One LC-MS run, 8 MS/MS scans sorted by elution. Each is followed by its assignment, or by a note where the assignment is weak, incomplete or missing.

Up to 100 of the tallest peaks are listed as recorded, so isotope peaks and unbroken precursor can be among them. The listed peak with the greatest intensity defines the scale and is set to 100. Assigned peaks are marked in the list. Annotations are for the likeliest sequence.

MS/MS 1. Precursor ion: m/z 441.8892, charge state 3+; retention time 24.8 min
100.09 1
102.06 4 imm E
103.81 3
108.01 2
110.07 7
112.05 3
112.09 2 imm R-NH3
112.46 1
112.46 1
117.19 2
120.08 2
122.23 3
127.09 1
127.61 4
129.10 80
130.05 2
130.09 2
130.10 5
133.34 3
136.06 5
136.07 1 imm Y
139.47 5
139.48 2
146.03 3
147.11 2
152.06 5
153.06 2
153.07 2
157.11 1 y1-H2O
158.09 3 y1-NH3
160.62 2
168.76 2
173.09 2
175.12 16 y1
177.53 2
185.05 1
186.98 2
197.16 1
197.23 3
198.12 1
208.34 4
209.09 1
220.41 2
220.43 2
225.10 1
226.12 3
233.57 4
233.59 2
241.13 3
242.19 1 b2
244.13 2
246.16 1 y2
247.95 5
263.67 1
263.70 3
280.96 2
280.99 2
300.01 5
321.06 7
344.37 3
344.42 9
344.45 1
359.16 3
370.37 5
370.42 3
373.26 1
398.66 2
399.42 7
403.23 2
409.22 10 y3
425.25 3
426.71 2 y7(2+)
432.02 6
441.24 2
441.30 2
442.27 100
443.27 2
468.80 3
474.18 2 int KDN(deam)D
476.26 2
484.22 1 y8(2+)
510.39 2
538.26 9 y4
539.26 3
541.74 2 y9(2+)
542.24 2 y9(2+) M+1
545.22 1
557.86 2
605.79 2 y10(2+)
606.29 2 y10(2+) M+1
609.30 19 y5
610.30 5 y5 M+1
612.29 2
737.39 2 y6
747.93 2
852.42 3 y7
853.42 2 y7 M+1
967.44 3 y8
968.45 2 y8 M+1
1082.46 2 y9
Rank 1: IKDN(deam)DKAEYAR, near certain
Mods: deamidation on N4 | Order taken from the database: none

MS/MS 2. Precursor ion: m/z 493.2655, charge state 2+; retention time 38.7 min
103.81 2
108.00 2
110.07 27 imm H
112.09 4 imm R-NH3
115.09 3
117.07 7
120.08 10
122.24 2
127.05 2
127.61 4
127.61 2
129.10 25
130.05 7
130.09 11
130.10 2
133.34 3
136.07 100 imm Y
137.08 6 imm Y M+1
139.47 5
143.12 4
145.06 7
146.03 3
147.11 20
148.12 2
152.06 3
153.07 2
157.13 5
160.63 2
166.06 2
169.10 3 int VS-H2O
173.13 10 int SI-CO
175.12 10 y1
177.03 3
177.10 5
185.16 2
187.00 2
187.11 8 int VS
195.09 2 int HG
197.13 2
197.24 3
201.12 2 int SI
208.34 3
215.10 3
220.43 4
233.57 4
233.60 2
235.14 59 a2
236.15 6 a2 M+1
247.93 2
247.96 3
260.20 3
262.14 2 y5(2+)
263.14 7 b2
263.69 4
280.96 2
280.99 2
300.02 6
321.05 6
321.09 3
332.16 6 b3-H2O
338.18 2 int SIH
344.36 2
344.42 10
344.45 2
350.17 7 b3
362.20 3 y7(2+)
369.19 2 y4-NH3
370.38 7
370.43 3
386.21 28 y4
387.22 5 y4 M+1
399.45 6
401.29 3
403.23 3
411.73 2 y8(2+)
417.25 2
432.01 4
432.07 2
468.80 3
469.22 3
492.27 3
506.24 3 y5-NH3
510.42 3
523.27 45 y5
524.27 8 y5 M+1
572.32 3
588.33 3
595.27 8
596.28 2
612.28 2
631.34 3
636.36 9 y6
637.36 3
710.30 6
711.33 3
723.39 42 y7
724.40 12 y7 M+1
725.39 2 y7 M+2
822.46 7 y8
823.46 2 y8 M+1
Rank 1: YVSIHGGPR, likely

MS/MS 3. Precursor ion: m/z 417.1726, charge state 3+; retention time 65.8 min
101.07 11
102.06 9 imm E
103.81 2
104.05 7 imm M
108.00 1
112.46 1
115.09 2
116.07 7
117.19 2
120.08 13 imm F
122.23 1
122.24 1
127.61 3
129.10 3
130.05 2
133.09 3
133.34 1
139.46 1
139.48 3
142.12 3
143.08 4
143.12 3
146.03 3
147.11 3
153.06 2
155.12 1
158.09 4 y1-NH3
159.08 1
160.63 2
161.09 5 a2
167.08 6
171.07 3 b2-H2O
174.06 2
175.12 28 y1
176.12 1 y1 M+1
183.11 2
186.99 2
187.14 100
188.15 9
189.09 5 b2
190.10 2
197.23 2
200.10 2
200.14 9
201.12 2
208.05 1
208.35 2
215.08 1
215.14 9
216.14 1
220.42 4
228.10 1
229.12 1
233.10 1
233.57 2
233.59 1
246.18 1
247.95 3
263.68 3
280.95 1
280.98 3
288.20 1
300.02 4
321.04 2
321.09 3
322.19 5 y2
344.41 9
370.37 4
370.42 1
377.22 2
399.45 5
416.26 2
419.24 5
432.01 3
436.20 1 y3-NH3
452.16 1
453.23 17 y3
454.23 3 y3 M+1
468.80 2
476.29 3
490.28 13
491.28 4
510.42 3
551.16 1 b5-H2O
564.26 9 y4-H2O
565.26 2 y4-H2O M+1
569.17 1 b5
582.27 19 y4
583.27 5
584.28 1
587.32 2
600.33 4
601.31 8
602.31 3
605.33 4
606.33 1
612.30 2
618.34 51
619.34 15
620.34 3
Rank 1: STC(cys)TGVEMFR, very likely
Mods: cysteinylation on C3 | Order taken from the database: S1-T2, C3-G5

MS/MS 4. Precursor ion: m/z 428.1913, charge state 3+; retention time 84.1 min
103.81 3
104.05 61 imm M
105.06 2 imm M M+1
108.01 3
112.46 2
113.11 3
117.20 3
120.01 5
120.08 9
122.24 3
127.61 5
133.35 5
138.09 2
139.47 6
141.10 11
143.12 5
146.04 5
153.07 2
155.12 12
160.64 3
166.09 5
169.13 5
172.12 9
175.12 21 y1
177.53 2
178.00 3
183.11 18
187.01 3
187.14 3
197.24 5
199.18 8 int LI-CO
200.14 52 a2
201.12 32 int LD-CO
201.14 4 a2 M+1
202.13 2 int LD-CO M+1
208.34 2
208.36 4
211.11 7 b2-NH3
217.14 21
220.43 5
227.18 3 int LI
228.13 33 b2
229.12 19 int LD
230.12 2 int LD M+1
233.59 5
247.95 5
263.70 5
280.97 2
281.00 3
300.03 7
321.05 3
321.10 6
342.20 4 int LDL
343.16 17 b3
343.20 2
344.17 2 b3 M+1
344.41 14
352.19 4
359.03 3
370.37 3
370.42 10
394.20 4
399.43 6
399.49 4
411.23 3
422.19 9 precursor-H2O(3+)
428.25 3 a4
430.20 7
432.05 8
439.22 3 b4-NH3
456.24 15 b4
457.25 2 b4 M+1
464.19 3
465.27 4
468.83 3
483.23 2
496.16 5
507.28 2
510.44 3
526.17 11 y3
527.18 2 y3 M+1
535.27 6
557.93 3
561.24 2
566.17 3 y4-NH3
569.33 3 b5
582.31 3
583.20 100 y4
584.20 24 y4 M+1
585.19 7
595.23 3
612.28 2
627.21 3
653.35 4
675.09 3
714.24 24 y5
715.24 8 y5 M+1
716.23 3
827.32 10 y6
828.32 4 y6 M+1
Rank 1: NLDLIMGC(cys)ER, very likely
Mods: cysteinylation on C8 | Order taken from the database: N1-L2, C8-E9

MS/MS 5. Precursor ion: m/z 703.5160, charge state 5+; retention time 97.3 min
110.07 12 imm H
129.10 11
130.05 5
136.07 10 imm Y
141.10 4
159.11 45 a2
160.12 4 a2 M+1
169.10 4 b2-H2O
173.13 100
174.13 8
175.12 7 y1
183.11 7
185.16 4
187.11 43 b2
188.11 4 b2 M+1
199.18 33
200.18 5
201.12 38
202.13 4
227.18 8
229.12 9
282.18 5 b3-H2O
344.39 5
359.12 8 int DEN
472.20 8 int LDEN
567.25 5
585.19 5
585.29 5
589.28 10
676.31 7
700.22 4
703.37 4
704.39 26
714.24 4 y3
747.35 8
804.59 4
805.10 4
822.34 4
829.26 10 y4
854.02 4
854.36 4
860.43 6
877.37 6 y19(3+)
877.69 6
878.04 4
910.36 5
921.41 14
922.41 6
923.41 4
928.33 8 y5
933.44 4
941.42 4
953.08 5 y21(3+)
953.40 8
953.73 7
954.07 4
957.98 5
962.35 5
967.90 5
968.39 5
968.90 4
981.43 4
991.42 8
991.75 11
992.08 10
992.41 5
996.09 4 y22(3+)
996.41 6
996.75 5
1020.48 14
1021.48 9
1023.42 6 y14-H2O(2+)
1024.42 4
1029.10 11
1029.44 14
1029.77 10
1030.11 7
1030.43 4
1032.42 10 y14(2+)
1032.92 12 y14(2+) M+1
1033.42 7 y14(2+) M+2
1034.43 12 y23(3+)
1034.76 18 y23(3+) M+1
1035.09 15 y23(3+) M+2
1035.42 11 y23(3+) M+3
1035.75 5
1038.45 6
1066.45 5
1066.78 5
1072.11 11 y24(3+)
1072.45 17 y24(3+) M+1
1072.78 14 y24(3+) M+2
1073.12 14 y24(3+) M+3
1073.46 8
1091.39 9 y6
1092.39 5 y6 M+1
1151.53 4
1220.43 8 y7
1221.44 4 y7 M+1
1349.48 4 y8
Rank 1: VSILDENIAHDDKPGLYFHEEYVDMC(gsh)R, very likely
Mods: glutathionylation on C26 | Order taken from the database: V1-S2, N7-I8, A9-K13, P14-H19, M25-C26

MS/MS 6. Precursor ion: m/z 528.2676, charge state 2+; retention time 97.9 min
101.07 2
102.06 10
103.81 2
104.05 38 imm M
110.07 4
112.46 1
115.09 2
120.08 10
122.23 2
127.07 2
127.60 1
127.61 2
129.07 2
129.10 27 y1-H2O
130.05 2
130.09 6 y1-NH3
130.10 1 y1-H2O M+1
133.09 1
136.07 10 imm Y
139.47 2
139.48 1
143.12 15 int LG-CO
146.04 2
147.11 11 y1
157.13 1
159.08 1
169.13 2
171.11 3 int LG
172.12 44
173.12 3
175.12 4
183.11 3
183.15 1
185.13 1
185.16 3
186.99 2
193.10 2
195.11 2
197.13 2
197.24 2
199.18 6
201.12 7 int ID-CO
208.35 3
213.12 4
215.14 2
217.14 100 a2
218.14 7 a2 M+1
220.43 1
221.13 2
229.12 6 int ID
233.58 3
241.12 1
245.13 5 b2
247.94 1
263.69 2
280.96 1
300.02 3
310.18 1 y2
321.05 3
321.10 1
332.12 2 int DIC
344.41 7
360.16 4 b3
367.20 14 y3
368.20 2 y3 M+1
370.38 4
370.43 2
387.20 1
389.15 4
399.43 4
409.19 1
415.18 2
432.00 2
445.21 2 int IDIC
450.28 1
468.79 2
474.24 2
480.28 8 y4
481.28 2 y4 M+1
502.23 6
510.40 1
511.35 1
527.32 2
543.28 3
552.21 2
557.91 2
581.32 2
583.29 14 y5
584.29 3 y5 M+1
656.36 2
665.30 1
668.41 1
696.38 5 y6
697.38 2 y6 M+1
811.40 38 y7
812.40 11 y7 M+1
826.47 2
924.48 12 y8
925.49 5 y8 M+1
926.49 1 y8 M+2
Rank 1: MIDICLGYK, near certain
Mods: none | Order taken from the database: none

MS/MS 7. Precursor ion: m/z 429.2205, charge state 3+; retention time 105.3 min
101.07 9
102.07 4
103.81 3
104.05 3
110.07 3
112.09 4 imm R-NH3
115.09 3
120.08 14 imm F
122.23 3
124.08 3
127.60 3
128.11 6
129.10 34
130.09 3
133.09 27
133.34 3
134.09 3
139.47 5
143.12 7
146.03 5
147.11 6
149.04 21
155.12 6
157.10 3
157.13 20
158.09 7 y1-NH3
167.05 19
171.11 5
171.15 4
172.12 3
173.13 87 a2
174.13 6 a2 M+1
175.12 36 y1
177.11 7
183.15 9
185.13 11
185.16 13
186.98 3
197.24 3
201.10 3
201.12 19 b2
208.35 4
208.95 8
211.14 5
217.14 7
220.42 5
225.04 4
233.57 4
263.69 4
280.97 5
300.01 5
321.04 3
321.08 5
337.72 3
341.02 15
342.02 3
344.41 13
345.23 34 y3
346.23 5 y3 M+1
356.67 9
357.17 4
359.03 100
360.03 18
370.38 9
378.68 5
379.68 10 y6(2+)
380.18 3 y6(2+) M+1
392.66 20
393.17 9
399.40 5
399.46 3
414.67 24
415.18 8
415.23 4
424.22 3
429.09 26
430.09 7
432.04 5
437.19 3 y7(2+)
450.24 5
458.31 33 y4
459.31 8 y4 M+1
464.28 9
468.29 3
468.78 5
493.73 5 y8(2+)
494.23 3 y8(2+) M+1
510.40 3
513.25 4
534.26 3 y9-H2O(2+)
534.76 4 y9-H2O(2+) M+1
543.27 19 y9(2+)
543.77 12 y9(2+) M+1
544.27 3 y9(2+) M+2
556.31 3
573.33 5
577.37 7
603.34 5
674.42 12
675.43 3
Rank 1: TVVIDFDIGLR with a calcium ion in place of two protons (+37.947 Da); the site is not settled, very likely

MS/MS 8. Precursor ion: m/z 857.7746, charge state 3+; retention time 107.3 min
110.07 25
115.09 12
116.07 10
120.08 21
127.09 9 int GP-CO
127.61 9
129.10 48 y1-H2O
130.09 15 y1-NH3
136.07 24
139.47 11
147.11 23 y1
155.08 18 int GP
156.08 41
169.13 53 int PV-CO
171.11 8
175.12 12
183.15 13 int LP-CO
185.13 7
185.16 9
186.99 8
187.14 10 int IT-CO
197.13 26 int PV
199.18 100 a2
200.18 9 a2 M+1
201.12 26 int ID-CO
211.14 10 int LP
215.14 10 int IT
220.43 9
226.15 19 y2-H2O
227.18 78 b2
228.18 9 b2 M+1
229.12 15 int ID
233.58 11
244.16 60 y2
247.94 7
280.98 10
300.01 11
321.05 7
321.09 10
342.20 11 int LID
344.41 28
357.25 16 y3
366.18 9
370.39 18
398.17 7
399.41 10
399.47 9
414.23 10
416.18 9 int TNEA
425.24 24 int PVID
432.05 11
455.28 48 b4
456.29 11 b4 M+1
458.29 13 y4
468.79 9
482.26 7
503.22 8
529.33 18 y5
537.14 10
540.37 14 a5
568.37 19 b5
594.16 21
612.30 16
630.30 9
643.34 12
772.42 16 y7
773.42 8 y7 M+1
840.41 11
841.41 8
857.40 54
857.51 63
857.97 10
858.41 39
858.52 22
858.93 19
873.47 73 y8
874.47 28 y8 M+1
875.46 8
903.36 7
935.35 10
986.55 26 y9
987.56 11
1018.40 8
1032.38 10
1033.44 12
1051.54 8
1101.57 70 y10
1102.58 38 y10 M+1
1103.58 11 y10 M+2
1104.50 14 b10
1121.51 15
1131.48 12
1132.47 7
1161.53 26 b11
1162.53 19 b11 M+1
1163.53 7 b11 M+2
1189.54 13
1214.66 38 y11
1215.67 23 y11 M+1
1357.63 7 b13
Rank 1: LLIDIC(cys)GGEAGPVIDITNEATLPK, likely

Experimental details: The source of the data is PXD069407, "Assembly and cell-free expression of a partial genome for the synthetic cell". A multicistronic plasmid carrying several genes relevant to a synthetic cell, forming a partial minimal genome, was expressed in the recombinant PURE cell-free system. Sample conditions: material: cell-free expression reaction (PURE system); time: 16 h at 37 °C; extract: tryptic digest. Protease for the digest: trypsin. The mass spectrometer was Q Exactive.